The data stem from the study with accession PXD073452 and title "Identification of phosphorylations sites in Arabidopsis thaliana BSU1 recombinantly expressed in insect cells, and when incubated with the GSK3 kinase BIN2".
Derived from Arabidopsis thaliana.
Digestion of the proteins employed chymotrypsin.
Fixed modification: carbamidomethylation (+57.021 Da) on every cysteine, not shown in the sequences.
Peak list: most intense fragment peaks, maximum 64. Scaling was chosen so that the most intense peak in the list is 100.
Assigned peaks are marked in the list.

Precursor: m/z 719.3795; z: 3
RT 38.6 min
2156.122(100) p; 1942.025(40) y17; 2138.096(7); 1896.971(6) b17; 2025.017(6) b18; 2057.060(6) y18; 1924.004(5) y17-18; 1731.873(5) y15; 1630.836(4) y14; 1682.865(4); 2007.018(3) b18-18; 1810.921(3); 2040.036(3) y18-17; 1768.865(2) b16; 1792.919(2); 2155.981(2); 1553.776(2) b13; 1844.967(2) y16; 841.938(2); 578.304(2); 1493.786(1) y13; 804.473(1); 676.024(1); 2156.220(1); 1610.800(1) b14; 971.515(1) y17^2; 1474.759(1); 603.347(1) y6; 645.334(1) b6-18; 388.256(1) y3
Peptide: VDPLTHQVKICDFGSAKQL
Chance of being right: 0.99
Modified residues: only the fixed ones; Elemental formula: C95H154N26O29S; Explained intensity: 88%; Bond coverage: 11 of 18; Observed mass: 2155.117 Da; Order taken from the database: Q7-F13, S15-A16